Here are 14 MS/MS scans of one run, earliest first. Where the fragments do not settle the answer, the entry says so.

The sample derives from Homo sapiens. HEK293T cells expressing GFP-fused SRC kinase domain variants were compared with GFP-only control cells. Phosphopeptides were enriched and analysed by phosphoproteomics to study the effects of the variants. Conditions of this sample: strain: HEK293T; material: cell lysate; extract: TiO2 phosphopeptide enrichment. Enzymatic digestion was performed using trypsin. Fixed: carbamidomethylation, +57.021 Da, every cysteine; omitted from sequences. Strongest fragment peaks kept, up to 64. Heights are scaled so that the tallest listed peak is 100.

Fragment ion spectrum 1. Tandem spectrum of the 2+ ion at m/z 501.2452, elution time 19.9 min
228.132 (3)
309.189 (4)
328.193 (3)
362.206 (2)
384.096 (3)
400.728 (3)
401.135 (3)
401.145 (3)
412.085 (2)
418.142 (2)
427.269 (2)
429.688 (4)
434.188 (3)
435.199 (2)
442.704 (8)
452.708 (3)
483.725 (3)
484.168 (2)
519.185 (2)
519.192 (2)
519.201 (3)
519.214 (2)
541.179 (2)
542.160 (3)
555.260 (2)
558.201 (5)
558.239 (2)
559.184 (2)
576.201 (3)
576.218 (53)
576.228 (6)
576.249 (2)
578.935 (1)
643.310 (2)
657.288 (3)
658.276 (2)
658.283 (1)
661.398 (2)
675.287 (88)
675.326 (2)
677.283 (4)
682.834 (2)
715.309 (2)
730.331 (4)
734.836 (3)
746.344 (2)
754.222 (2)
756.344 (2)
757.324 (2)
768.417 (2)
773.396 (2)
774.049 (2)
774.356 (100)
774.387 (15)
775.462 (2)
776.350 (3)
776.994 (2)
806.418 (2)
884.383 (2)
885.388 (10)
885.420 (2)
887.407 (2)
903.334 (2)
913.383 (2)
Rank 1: VQVVGTY(+79.97)R (prob. 99%)
Share of listed intensity explained: 69%
Cleavages seen: 5 of 7
Source protein: DNA replication licensing factor MCM3 (MCM3, P25205)
Stretches of unproven order: V1-Q2, Y7-R8
Interpreted peaks: 418.142 is y2, 519.192 is y3, 576.218 is y4, 675.287 is y5, 774.356 is y6, 228.132 is b2, 558.201 is y4-H2O, 559.184 is y4-NH3, 657.288 is y5-H2O, 756.344 is y6-H2O, 757.324 is y6-NH3, 885.388 is y7-NH3, 442.704 is y7-H2O++, 309.189 is b3-H2O

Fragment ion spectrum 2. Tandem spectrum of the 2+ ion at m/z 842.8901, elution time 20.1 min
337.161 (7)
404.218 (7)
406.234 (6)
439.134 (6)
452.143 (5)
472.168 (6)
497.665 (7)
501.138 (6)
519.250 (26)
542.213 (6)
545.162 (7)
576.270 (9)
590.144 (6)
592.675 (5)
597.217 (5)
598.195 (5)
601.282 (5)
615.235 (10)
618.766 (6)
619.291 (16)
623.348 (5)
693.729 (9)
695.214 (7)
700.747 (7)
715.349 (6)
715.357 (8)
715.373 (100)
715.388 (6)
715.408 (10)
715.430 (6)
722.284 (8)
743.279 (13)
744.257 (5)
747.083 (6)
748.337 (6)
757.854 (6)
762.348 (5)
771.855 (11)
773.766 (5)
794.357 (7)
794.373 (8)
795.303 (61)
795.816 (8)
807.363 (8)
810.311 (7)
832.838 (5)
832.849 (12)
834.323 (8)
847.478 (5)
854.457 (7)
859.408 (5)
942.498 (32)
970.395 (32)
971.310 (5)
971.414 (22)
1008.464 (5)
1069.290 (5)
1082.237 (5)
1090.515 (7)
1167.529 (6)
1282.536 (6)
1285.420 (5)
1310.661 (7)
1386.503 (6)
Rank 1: AAAY(+79.97)SAQVQPVDGATR (prob. 80%); alternatively AAAYS(+79.97)AQVQPVDGATR (prob. 10%)
The doubt is over which residue is modified.
Source protein: UPF0488 protein C8orf33 (C8orf33, Q9H7E9)
Interpreted peaks for the first candidate: 404.218 is y4, 519.250 is y5, 715.373 is y7, 942.498 is y9, 771.855 is y14++, 807.363 is y15++, 743.279 is b7, 970.395 is b9, 601.282 is y6-NH3, 439.134 is b4-H2O, 597.217 is b6-H2O

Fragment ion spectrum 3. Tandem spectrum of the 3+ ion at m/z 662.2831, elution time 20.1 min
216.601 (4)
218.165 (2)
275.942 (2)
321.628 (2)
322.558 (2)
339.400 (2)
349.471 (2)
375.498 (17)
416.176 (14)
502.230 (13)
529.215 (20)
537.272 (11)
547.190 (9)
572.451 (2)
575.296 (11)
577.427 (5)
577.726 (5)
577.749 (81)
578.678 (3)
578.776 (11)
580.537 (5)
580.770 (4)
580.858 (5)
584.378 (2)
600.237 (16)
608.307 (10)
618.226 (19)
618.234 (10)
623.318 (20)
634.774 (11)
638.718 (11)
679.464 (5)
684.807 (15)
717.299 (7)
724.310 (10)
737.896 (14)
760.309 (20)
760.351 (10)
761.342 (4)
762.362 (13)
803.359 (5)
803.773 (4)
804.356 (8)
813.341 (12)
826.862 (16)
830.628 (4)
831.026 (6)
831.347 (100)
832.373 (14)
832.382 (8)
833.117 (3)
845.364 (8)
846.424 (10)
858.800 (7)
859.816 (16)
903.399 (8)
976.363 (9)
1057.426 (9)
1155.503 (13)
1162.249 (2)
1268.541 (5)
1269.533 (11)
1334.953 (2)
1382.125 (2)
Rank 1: RSEEEEAPPDGAVAEY(+79.97)R (prob. 99%)
Share of listed intensity explained: 46%
Cleavages seen: 8 of 16
Source protein: Spliceosome-associated protein CWC27 homolog (CWC27, Q6UX04)
Stretches of unproven order: R1-E4, P9-D10, G11-A12, E15-R17
Interpreted peaks: 547.190 is y3, 618.226 is y4, 717.299 is y5, 845.364 is y7, 1057.426 is y9, 529.215 is y9++, 577.749 is y10++, 502.230 is b4, 760.309 is b6, 831.347 is b7, 416.176 is b7++, 1268.541 is b12, 634.774 is b12++, 813.341 is b7-H2O

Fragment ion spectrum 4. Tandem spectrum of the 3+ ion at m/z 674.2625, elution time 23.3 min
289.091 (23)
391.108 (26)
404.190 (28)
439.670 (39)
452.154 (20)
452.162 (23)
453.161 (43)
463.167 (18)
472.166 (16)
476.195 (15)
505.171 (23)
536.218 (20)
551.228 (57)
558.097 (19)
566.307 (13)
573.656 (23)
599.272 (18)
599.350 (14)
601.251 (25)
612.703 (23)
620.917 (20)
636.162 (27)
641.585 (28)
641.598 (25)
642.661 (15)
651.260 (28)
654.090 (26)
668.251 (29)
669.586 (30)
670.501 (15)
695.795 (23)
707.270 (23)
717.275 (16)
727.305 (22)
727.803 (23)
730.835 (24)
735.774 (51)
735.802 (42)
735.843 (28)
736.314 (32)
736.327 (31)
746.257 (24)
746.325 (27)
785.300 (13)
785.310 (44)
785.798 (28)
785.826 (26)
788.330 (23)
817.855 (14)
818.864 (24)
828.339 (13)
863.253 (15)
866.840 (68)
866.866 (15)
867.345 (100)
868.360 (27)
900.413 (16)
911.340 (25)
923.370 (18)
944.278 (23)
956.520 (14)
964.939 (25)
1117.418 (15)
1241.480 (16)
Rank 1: CQYVGNCSFAHS(+79.97)PEER (prob. 99%)
Share of listed intensity explained: 36%
Cleavages seen: 6 of 15
Stretches of unproven order: N6-S12, P13-R16
Interpreted peaks: 707.270 is y11++, 735.774 is y12++, 785.310 is y13++, 866.840 is y14++, 620.917 is y15+++, 289.091 is b2, 452.162 is b3, 551.228 is b4, 746.257 is b12++, 599.272 is y5-H3PO4, 736.327 is y6-H3PO4, 404.190 is y7-H3PO4++, 601.251 is y10-H3PO4++, 817.855 is y14-H3PO4++, 641.598 is parent-H3PO4+++, 668.251 is parent-H2O+++, 867.345 is y14++ M+1

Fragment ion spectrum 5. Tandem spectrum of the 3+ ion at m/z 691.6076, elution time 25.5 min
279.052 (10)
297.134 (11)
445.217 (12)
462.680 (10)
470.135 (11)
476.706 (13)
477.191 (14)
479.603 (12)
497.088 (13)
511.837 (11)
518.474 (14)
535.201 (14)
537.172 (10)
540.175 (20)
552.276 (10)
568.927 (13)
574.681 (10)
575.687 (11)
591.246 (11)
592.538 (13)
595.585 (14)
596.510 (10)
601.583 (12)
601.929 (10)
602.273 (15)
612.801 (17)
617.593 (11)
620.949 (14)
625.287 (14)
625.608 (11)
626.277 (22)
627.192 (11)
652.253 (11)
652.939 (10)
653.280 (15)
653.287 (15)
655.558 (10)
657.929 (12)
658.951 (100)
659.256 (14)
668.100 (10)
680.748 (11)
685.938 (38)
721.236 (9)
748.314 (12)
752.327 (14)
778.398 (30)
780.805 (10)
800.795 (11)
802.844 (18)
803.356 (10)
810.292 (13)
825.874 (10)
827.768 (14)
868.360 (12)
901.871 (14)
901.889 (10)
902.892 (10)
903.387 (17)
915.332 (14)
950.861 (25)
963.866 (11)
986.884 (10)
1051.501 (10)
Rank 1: TAS(+79.97)ETRS(+79.97)EGSEYEEIPK (prob. 70%); alternatively TAS(+79.97)ET(+79.97)RSEGSEYEEIPK (prob. 15%); alternatively TASET(+79.97)RS(+79.97)EGSEYEEIPK (prob. 10%)
The doubt is over which residue is modified.
Source protein: Protein PRRC2A (PRRC2A, P48634)
Interpreted peaks for the first candidate: 778.398 is y6, 1051.501 is y9, 752.327 is y12++, 802.844 is y13++, 950.861 is y15++, 657.929 is y16+++, 540.175 is b9++, 915.332 is b15++, 963.866 is b16++, 445.217 is y7-H2O++, 625.287 is y11-H3PO4++, 901.871 is y15-H3PO4++, 462.680 is b8-H3PO4++, 574.681 is b10-H2O++, 680.748 is b12-H3PO4++, 721.236 is b12-NH3++, 658.951 is parent-H3PO4+++, 685.938 is parent-NH3+++

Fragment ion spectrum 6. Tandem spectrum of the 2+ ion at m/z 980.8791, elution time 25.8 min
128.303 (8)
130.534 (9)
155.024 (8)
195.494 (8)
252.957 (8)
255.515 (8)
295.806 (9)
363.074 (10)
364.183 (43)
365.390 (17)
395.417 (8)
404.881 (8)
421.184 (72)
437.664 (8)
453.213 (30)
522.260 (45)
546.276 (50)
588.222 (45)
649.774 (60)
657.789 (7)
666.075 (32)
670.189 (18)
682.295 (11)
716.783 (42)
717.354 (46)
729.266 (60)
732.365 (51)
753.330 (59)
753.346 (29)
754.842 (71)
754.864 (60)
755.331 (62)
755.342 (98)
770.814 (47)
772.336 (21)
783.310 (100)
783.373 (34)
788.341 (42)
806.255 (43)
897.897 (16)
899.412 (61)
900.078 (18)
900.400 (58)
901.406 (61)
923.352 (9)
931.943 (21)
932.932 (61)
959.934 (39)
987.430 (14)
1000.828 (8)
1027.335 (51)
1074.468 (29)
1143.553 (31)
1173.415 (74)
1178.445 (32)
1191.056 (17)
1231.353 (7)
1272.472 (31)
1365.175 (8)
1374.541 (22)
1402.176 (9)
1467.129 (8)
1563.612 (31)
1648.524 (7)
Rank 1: SADEGQTVFY(+79.97)TCTNCK (prob. 90%)
Share of listed intensity explained: 19%
Cleavages seen: 5 of 15
Source protein: DNA-directed RNA polymerase I subunit RPA12 (POLR1H, Q9P1U0)
Stretches of unproven order: S1-Q6, F9-Y10, T11-T13, N14-K16
Interpreted peaks: 421.184 is y3, 783.310 is y6, 1173.415 is y8, 1272.472 is y9, 588.222 is b6, 788.341 is b8, 1178.445 is b10

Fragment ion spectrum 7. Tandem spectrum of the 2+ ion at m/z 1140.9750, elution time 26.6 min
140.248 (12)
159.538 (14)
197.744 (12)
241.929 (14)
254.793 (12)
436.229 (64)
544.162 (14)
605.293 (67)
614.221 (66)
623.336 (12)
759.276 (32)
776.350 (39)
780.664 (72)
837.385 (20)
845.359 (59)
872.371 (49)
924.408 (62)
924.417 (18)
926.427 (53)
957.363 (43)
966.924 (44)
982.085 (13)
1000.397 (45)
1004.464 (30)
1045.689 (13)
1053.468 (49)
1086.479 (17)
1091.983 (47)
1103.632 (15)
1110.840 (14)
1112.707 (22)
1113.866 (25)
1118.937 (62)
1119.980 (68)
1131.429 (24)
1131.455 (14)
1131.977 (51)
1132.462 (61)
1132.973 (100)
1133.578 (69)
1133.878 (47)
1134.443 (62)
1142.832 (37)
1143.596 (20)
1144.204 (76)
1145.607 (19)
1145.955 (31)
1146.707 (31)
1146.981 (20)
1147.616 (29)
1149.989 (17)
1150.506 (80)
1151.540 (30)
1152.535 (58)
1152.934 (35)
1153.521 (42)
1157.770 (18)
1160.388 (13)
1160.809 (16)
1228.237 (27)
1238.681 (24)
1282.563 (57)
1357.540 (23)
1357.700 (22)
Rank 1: KIY(+79.97)QEEEMPESGAGSEFNR (prob. 90%)
Share of listed intensity explained: 27%
Cleavages seen: 6 of 18
Source protein: General transcription factor IIF subunit 1 (GTF2F1, P35269)
Stretches of unproven order: K1-E7, G12-E16, F17-R19
Interpreted peaks: 436.229 is y3, 837.385 is y8, 924.417 is y9, 1053.468 is y10, 1150.506 is y11, 1000.397 is b7, 1131.455 is b8, 1357.540 is b10, 1091.983 is parent-H3PO4++, 1131.977 is parent-H2O++, 1132.462 is parent-NH3++, 614.221 is int IY(+79.97)QE, 1132.973 is parent-NH3++ M+1

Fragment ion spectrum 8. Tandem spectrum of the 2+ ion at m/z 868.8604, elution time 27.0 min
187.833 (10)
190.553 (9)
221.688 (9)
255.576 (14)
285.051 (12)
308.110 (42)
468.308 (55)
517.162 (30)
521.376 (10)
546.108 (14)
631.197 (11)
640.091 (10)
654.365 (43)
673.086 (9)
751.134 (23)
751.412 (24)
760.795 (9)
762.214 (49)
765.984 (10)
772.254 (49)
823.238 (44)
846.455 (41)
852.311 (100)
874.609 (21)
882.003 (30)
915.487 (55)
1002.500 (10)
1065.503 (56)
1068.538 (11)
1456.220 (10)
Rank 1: FCSY(+79.97)GQYPADLAHK (prob. 65%); alternatively FCSYGQY(+79.97)PADLAHK (prob. 20%); alternatively FCS(+79.97)YGQYPADLAHK (prob. 5%)
The doubt is over which residue is modified.
Source protein: Adenomatous polyposis coli protein (APC, P25054)
Interpreted peaks for the first candidate: 654.365 is y6, 751.412 is y7, 308.110 is b2, 823.238 is b6

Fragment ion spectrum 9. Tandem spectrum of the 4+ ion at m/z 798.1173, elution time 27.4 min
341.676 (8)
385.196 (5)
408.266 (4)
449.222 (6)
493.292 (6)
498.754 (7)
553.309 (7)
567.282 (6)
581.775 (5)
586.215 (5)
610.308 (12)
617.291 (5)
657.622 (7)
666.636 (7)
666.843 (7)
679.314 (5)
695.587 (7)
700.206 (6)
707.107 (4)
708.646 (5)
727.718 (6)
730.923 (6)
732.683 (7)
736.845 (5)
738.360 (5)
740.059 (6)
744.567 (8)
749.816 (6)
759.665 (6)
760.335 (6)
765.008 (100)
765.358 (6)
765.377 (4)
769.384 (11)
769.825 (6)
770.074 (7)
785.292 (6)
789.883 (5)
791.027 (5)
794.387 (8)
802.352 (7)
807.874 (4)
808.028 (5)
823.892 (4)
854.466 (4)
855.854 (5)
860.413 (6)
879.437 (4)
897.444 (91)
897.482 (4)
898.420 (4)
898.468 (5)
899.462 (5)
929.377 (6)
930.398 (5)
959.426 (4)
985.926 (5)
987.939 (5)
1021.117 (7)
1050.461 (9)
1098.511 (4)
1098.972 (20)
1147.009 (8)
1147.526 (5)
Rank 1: IRGPEESQPPQLY(+79.97)AADEEEAPGTRDPTR (prob. 90%)
Share of listed intensity explained: 53%
Cleavages seen: 11 of 27
Source protein: Exosome complex component MTR3 (EXOSC6, Q5RKV6)
Stretches of unproven order: I1-E5, P9-Q11, E17-A20, P21-R28
Interpreted peaks: 899.462 is y8, 679.314 is y12++, 736.845 is y13++, 807.874 is y15++, 929.377 is y16++, 985.926 is y17++, 657.622 is y17+++, 1147.009 is y20++, 765.008 is y20+++, 553.309 is b5, 341.676 is b6++, 769.384 is b7, 385.196 is b7++, 897.444 is b8, 449.222 is b8++, 610.308 is b11++, 666.843 is b12++, 823.892 is b14++, 879.437 is b8-H2O

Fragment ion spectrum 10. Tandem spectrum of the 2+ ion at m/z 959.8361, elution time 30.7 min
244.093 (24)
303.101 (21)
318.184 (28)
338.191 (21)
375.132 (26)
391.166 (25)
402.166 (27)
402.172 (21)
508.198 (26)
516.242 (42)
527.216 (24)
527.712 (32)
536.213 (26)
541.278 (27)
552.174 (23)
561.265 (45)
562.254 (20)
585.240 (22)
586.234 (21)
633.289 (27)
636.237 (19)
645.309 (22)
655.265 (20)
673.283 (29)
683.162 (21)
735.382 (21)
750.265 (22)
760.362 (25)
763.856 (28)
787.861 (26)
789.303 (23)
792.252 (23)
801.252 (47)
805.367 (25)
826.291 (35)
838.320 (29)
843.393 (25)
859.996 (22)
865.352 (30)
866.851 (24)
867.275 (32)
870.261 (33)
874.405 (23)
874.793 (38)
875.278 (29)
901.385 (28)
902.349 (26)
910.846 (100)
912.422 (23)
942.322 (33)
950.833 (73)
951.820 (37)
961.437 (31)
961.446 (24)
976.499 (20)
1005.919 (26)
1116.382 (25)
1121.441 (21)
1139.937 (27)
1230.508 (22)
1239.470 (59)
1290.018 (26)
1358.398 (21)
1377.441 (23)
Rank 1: GLFQDEDSCSDCSY(+79.97)R (prob. 45%); alternatively GLFQDEDSCS(+79.97)DCSYR (prob. 25%); alternatively GLFQDEDS(+79.97)CSDCSYR (prob. 10%); alternatively GLFQDEDSCSDCS(+79.97)YR (prob. 10%)
The doubt is over which residue is modified.
Source protein: SHC SH2 domain-binding protein 1 (SHCBP1, Q8NEM2)
Interpreted peaks for the first candidate: 867.275 is y6, 1358.398 is y10, 801.252 is y12++, 874.793 is y13++, 318.184 is b3, 561.265 is b5, 792.252 is y12-H2O++, 673.283 is b6-NH3, 1121.441 is b10-H2O, 910.846 is parent-H3PO4++, 950.833 is parent-H2O++, 391.166 is int FQD

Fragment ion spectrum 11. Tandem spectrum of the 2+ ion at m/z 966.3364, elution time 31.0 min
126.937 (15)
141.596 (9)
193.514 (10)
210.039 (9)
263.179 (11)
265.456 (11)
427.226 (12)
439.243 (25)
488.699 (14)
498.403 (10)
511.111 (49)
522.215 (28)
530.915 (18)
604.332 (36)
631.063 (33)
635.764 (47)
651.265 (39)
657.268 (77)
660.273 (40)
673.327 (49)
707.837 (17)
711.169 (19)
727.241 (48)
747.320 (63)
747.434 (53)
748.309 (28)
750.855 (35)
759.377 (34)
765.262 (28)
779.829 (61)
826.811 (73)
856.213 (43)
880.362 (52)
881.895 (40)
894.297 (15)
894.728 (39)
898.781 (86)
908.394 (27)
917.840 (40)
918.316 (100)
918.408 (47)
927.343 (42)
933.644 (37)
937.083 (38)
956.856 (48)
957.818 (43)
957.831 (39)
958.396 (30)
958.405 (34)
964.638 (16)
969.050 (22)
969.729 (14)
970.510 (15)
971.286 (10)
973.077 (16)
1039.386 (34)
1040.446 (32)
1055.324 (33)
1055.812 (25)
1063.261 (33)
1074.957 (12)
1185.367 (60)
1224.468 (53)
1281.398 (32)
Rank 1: KDDYEY(+79.97)CMSEY(+79.97)LR (prob. 90%)
Share of listed intensity explained: 15%
Cleavages seen: 5 of 12
Source protein: Geranylgeranyl transferase type-2 subunit beta (RABGGTB, P53611)
Stretches of unproven order: K1-Y4, C7-M8, E10-R13
Interpreted peaks: 660.273 is y4, 747.320 is y5, 1281.398 is y8, 522.215 is b4, 651.265 is b5, 894.297 is b6, 1185.367 is b8, 957.818 is parent-NH3++

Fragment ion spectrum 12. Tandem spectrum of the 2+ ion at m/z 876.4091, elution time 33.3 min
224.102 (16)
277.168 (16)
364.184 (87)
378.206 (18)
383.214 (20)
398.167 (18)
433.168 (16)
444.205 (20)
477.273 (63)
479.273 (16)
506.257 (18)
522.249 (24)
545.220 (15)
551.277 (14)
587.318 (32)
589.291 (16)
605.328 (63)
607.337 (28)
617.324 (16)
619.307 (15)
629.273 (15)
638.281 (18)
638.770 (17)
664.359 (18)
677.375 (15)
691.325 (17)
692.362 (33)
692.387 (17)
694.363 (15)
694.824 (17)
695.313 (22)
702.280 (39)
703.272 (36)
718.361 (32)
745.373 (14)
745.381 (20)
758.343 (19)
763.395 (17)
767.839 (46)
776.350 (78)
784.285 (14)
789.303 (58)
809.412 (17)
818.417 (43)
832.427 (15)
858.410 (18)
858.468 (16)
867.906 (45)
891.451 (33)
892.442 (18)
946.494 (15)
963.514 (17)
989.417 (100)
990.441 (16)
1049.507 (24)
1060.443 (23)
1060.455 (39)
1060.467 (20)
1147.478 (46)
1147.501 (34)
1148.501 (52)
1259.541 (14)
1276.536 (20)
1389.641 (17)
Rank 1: TVYLQSALSSSTS(+79.97)AEK (prob. 55%); alternatively TVYLQSALSSST(+79.97)SAEK (prob. 20%); alternatively TVYLQSALSS(+79.97)STSAEK (prob. 10%); alternatively TVYLQSALSSS(+79.97)TSAEK (prob. 10%)
The doubt is over which residue is modified.
Source protein: Etoposide-induced protein 2.4 homolog (EI24, O14681)
Interpreted peaks for the first candidate: 702.280 is y6, 789.303 is y7, 989.417 is y9, 1060.455 is y10, 1147.478 is y11, 638.281 is y12++, 694.824 is y13++, 776.350 is y14++, 364.184 is b3, 477.273 is b4, 605.328 is b5, 692.362 is b6, 763.395 is b7, 963.514 is b9, 691.325 is y7-H3PO4, 891.451 is y9-H3PO4, 1049.507 is y11-H3PO4, 589.291 is y12-H3PO4++, 629.273 is y12-H2O++, 767.839 is y14-NH3++, 587.318 is b5-H2O, 745.381 is b7-H2O, 858.468 is b8-H2O, 946.494 is b9-NH3, 867.906 is parent-NH3++

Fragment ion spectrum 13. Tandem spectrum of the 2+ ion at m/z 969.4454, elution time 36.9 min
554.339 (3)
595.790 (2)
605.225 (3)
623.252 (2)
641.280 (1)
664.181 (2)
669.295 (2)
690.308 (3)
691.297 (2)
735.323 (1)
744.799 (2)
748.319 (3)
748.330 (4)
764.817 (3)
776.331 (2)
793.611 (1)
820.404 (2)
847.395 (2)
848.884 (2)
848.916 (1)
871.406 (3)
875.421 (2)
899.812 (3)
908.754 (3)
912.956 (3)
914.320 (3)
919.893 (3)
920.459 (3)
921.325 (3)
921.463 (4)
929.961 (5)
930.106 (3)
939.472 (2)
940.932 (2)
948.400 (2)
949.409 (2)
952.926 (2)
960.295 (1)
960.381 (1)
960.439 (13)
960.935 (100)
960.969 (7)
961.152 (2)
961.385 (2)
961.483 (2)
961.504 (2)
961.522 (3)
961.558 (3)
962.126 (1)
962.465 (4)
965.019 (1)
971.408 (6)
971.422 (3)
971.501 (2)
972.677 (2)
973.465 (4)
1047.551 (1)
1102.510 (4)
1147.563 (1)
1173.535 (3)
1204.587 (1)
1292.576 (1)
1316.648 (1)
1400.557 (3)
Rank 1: QLY(+79.97)HLGVVEAY(+79.97)SGLTK (prob. 55%); alternatively QLY(+79.97)HLGVVEAYS(+79.97)GLTK (prob. 25%); alternatively QLY(+79.97)HLGVVEAYSGLT(+79.97)K (prob. 10%)
The doubt is over which residue is modified.
Source protein: ATP-dependent RNA helicase A (DHX9, Q08211)
Interpreted peaks for the first candidate: 748.330 is y6, 948.400 is y8, 1316.648 is y12, 848.884 is y14++, 735.323 is b5, 595.790 is b10++, 973.465 is b8-NH3, 1102.510 is b9-NH3, 1173.535 is b10-NH3, 920.459 is parent-H3PO4++, 960.439 is parent-H2O++, 960.935 is parent-NH3++, 949.409 is y8 M+1

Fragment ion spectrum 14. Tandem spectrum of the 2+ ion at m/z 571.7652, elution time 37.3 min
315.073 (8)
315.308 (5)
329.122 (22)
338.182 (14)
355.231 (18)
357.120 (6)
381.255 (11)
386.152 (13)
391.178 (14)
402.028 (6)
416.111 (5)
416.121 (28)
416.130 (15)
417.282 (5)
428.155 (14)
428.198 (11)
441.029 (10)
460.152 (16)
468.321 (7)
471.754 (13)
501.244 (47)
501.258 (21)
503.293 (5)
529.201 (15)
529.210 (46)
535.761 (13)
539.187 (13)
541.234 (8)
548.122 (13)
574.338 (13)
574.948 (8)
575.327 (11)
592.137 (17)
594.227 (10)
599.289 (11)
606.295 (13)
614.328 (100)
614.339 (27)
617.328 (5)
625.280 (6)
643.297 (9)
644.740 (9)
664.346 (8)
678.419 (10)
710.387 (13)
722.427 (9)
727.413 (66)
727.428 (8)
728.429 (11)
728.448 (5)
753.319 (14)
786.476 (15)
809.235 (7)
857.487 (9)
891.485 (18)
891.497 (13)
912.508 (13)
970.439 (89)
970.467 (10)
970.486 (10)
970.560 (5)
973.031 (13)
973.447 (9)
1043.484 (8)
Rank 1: TAY(+79.97)LLYYR (prob. 99%)
Share of listed intensity explained: 41%
Cleavages seen: 5 of 7
Source protein: Ubiquitin carboxyl-terminal hydrolase 10 (USP10, Q14694)
Stretches of unproven order: T1-A2, Y7-R8
Interpreted peaks: 338.182 is y2, 501.244 is y3, 614.328 is y4, 727.413 is y5, 970.439 is y6, 416.121 is b3, 529.210 is b4, 710.387 is y5-NH3, 428.155 is int AY(+79.97)L